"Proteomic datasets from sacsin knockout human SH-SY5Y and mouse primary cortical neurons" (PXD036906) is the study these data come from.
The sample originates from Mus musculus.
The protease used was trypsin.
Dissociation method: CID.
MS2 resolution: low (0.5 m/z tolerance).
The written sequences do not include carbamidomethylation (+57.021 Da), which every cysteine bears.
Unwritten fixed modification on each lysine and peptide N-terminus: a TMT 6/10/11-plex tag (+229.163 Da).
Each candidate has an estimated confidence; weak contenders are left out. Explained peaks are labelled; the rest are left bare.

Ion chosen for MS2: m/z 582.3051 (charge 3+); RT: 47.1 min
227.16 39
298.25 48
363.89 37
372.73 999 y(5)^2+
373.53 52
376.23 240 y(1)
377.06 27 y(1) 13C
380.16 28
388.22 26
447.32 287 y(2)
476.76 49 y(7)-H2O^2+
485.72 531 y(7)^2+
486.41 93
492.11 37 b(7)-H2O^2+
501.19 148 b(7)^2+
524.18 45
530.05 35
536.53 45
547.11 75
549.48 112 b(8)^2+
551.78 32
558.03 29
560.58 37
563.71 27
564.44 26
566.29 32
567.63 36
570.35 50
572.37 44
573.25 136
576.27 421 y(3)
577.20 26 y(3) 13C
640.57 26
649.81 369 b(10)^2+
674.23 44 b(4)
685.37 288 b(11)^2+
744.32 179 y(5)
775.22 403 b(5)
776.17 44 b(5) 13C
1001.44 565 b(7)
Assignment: DAEETPEPAEAK 0.99
Share of listed intensity explained: 83%
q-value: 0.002
Species: Mus musculus
Observed mass: 1743.893 Da